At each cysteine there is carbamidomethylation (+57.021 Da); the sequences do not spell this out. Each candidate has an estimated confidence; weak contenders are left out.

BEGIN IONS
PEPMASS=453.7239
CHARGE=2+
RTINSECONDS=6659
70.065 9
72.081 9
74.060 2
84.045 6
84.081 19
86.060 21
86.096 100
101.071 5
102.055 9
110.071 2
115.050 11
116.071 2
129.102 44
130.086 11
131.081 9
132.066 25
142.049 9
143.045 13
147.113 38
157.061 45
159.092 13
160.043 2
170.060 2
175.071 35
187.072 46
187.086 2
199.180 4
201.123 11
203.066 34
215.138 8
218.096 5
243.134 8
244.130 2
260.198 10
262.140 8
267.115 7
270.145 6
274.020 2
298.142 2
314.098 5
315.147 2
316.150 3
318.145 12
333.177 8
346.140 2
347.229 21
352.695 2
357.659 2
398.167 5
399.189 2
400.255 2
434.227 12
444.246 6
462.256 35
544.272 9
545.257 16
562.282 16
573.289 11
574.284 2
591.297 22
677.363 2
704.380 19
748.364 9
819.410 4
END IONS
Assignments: 147.113 y1 +K, 260.198 y2 +I, 347.229 y3 +S, 462.256 y4 +D, 591.297 y5 +E, 704.380 y6 +L, 352.695 y6++, 819.410 y7 +D, 203.066 b2 +SD, 316.150 b3 +L, 129.102 y1-H2O, 130.086 y1-NH3, 444.246 y4-H2O, 573.289 y5-H2O, 298.142 b3-H2O, 175.071 a2, 201.123 SI internal, 215.138 LE-CO internal, 243.134 LE internal, 84.045 immonium E-H2O, 84.081 immonium K-NH3, 86.096 immonium L/I, 102.055 immonium E
Call: SDLEDSIK
Assignment confidence: very high, 99%
Close rivals: -
Chemical formula: C37H63N9O17
Precursor error: -1.0 ppm
Intensity explained: 55%
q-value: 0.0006
Species: Helicobacter pylori
Order taken from the database: none

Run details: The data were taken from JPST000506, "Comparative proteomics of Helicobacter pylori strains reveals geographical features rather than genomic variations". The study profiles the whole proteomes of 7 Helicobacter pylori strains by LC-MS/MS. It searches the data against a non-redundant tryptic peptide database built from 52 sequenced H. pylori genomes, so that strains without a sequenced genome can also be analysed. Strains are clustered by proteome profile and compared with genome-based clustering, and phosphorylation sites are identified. Conditions of this sample: organism: Helicobacter pylori. Enzyme used for proteolysis: trypsin.